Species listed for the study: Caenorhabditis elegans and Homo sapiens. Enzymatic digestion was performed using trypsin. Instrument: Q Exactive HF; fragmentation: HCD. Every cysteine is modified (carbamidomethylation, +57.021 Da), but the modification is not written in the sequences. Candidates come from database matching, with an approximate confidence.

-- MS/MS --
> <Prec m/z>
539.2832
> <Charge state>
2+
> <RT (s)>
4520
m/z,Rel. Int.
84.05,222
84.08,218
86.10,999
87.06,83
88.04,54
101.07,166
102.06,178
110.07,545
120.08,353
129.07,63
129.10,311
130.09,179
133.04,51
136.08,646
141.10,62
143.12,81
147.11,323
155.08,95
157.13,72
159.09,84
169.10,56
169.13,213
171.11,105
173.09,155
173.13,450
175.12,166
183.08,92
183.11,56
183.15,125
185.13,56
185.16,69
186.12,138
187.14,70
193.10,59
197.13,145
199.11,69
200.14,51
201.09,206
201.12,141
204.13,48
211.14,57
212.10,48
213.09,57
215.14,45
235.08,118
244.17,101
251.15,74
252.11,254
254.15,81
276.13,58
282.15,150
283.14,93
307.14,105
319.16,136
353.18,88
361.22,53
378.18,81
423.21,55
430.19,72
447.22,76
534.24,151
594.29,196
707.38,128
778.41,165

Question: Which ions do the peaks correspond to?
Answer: [(86.10, "immonium L/I"), (120.08, "immonium F"), (147.11, "y1"), (129.10, "y1-H2O"), (84.05, "immonium E-H2O"), (84.08, "immonium K-NH3"), (201.09, "b2"), (594.29, "y5"), (130.09, "y1-NH3"), (102.06, "a1"), (101.07, "immonium Q"), (778.41, "y7"), (173.09, "a2"), (282.15, "b3-H2O"), (319.16, "y3"), (707.38, "y6"), (183.08, "b2-H2O"), (353.18, "b4-H2O"), (447.22, "y4"), (430.19, "y4-NH3"), (88.04, "immonium D")]

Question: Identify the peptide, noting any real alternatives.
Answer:
* EAVALFQGDK | very high

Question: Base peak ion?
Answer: Peak at m/z 86.10, assigned immonium L/I: the immonium ion of leucine or isoleucine.

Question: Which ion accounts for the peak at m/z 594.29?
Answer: m/z 594.29 represents y5, namely the last 5 residues (FQGDK), charge 1+.

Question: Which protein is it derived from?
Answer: legumain (lgmn-1, G5EBF4, Caenorhabditis elegans), residues 293 to 302.

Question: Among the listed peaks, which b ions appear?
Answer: b2.